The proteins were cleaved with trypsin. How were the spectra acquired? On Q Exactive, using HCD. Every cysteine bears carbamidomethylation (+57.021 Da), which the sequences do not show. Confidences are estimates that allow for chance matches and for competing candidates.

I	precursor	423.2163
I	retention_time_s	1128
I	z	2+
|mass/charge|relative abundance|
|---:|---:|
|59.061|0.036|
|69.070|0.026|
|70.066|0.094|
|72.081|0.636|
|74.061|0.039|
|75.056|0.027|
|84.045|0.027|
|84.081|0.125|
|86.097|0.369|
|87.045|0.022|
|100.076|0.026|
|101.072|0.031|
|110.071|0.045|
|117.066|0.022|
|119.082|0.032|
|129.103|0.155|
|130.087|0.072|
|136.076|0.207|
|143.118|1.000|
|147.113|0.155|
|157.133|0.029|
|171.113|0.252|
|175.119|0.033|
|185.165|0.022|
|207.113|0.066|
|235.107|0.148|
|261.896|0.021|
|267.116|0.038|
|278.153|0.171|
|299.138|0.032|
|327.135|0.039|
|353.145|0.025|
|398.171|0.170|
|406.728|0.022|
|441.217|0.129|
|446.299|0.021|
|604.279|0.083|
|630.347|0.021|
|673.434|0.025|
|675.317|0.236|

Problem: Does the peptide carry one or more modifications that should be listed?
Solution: No reportable modification.

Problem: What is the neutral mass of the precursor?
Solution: M = (m/z − 1.00728) × 2 = 844.418 Da.

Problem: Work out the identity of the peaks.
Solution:
147.113,y1
278.153,y2
441.217,y3
604.279,y4
675.317,y5
171.113,b2
129.103,y1-H2O
130.087,y1-NH3
143.118,a2
207.113,AY-CO internal
235.107,AY internal
299.138,YY-CO internal
327.135,YY internal
398.171,AYY internal
72.081,immonium V
84.081,immonium K-NH3
136.076,immonium Y

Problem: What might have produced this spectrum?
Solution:
1) AVAYYMK (prob. 0.99)

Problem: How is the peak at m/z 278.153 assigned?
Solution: Ion y2 is the peak at m/z 278.153: the last 2 residues (MK), charge 1+.

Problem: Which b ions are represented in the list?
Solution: b2.

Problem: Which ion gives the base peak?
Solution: Identity of m/z 143.118: a2 - the first 2 residues (AV), charge 1+, minus CO.

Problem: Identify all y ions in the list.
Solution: y1, y2, y3, y4 and y5.